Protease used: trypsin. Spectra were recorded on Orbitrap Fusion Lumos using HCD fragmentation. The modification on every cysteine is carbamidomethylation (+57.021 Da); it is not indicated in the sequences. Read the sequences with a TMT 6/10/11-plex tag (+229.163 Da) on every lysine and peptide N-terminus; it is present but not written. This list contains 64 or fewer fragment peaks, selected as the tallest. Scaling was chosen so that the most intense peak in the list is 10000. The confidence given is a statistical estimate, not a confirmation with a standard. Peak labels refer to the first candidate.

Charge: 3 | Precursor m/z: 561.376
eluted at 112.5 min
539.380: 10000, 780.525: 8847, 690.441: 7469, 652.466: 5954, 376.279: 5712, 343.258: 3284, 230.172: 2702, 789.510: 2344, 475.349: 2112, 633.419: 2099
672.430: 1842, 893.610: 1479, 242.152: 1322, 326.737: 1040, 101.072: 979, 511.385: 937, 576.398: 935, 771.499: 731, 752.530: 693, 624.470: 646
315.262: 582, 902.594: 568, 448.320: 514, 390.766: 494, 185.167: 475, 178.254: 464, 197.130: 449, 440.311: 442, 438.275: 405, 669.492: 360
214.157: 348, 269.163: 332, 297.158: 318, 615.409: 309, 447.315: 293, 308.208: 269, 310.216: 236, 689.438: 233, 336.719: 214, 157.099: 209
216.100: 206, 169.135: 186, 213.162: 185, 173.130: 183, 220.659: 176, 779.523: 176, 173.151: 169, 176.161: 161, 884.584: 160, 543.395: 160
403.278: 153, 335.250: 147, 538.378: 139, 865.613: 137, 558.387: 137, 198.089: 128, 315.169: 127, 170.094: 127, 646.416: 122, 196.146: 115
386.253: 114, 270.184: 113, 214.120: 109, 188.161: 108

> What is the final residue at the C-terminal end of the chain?
K = lysine.

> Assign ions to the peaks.
376.28 = y1 +K, 475.35 = y2 +V, 576.40 = y3 +T, 633.42 = y4 +G, 690.44 = y5 +G, 789.51 = y6 +V, 902.59 = y7 +I, 343.26 = b1 +L, 440.31 = b2 +P, 539.38 = b3 +V, 652.47 = b4 +I, 780.53 = b5 +Q, 893.61 = b6 +I, 558.39 = y3-H2O, 615.41 = y4-H2O, 308.21 = y4-H2O++, 672.43 = y5-H2O, 336.72 = y5-H2O++, 771.50 = y6-H2O, 386.25 = y6-H2O++, 884.58 = y7-H2O, 315.26 = a1, 511.39 = a3, 624.47 = a4, 752.53 = a5, 865.61 = a6, 157.10 = int VG, 169.14 = int PV-CO, 185.17 = int VI-CO, 197.13 = int PV, 198.09 = int GGT-H2O, 213.16 = int VI, 214.12 = int VGG, 214.16 = int IQ-CO, 216.10 = int GGT, 242.15 = int IQ, 270.18 = int IVG, 310.22 = int PVI, 315.17 = int VGGT, 438.28 = int PVIQ, 101.07 = imm Q, 230.17 = cleaved tag

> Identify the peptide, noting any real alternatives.
LPVIQIVGGTVK
Confidence: 99%
Not ruled out: none close